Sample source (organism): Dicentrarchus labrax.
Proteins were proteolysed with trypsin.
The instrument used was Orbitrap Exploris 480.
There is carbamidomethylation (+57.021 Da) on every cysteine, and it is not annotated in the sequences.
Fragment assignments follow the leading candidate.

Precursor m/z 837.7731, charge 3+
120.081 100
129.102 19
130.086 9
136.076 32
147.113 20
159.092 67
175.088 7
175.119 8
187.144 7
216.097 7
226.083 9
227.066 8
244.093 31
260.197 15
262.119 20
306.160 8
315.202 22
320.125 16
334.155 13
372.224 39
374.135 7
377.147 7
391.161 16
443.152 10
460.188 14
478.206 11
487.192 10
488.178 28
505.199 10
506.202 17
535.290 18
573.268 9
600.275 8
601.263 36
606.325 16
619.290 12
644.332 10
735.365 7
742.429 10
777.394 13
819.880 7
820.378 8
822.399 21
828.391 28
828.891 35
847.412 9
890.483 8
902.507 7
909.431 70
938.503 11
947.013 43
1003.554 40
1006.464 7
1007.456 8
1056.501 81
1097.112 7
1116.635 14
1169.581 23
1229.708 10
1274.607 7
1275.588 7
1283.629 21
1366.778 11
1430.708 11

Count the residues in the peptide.
The peptide is 22 residues long.

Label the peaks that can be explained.
120.081 = Imm-F; 129.102 = y1-H2O; 130.086 = y1-NH3; 147.113 = y1; 159.092 = Imm-W; 187.144 = y3^2; 260.197 = y2; 320.125 = b3; 478.206 = a4; 506.202 = b4; 619.290 = b5; 902.507 = y8; 938.503 = y17-NH3^2; 947.013 = y17^2; 1003.554 = y9; 1116.635 = y10; 1229.708 = y11; 1366.778 = y12

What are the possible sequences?
GDFWLGNQNLHLLTNQGETILK, secure, 99%

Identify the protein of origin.
Fibrinogen C-terminal domain-containing protein (fga, A0A8C4DM08), residues 537 to 558.

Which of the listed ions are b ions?
b3, b4 and b5.

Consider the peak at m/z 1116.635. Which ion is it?
mz=1116.635; ion=y10; description=the last 10 residues (LTNQGETILK), charge 1+

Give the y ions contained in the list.
y1, y2, y3, y8, y9, y10, y11, y12 and y17.